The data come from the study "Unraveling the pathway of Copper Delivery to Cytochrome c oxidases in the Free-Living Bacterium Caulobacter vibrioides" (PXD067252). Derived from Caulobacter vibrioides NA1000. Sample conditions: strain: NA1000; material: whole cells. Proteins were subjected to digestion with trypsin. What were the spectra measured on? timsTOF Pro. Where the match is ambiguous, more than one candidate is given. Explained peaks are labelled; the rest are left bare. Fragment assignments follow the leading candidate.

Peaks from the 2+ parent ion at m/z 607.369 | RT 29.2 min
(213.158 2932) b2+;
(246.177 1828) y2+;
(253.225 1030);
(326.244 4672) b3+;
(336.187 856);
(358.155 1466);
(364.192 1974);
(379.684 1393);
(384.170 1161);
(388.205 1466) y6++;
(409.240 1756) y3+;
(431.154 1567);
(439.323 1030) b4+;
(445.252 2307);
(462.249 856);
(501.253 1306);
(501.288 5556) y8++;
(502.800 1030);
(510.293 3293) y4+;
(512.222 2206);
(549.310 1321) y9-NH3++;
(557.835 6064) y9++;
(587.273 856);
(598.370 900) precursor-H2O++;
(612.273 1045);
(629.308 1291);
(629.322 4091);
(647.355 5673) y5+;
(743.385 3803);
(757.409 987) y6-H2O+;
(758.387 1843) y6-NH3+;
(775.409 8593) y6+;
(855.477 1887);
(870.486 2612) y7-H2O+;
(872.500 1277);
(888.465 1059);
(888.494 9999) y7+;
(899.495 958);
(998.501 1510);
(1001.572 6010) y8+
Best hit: VLLIQHTYVK
Posterior probability: 0.99
Modified residues: none; Chemical formula: C58H96N14O14; Theoretical neutral mass: 1212.7230 Da; Share of listed intensity explained: 66%; Backbone bonds with an ion: 8 of 9; Protein match: Phosphohydrolase, MutT-nudix family (CCNA_00423, A0A0H3C5V5); Residues: 40-49; Protein's organism: Caulobacter vibrioides; Order not fixed by the main ion series: V9-K10